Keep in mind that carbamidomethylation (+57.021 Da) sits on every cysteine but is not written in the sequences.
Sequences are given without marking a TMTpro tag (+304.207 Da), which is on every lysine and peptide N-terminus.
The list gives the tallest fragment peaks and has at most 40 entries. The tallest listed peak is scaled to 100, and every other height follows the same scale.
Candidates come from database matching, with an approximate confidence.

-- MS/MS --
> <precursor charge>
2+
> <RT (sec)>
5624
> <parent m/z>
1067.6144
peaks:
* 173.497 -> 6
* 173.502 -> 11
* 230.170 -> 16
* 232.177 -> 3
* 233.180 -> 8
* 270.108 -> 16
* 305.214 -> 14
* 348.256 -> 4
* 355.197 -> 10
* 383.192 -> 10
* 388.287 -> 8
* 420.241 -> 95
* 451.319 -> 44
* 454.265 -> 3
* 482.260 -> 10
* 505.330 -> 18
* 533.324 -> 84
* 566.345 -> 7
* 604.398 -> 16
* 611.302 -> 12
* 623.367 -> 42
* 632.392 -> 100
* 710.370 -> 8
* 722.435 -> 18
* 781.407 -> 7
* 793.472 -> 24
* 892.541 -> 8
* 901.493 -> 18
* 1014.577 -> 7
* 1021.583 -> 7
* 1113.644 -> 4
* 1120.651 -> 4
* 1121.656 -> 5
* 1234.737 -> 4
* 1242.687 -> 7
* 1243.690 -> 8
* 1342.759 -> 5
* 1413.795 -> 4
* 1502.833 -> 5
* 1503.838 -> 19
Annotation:
451.32: y1 +K
566.35: y2 +D
623.37: y3 +G
722.44: y4 +V
793.47: y5 +A
892.54: y6 +V
1021.58: y7 +E
1120.65: y8 +V
1502.83: y12
420.24: b1 +D
533.32: b2 +I
632.39: b3 +V
901.49: b6 +PGD
1014.58: b7 +I
1113.64: b8 +V
1242.69: b9 +E
505.33: a2
604.40: a3
270.11: int(PGD)
383.19: int(PGDI)
482.26: int(PGDIV)
611.30: int(PGDIVE)
305.21: whole tag
1121.66: y8+i
1243.69: b9+i
Suggested sequence: DIVPGDIVEVAVGDK
Est. probability: 99%
Calculated monoisotopic mass: 2133.2178 Da; Precursor mass error: -1.7 ppm; Intensity explained: 83%; Backbone bonds with an ion: 12 of 14; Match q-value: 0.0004; Observed mass: 2133.214 Da

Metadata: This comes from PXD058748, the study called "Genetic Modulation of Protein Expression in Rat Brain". The material is from Rattus norvegicus. Proteolytic enzyme: trypsin. Note that the data were acquired on Orbitrap Fusion with HCD fragmentation.